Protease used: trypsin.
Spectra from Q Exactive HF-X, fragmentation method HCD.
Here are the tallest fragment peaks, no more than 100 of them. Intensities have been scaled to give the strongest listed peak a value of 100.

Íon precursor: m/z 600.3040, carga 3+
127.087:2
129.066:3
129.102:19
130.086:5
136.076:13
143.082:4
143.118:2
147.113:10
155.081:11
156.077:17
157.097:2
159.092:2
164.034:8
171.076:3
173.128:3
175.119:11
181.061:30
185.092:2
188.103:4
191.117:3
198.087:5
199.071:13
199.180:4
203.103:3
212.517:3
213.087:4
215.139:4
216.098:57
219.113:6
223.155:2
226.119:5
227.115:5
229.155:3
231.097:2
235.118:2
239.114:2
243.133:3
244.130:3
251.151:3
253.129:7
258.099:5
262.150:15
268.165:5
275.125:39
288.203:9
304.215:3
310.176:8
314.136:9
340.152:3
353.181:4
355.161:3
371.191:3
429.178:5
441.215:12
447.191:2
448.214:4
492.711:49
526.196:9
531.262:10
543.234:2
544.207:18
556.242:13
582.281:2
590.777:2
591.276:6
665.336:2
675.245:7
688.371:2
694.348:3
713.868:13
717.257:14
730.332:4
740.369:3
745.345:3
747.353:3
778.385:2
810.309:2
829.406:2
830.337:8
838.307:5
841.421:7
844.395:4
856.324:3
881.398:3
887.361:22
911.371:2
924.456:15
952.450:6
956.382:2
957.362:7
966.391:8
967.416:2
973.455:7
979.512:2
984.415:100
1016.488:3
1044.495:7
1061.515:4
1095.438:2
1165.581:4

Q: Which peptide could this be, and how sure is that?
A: AATEPTLRPDIADADSR 0.99

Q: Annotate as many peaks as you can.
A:
- 143.082: b2
- 175.119: y1
- 216.098: y4-17(2+)
- 226.119: b3-18
- 244.130: b3
- 262.150: y2
- 355.161: b4-18
- 448.214: y4
- 665.336: y12(2+)
- 713.868: y13(2+)
- 730.332: y7-17
- 747.353: y7
- 778.385: y14(2+)

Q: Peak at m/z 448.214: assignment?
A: m/z 448.214 is identified as y4, representing the last 4 residues (ADSR), charge 1+.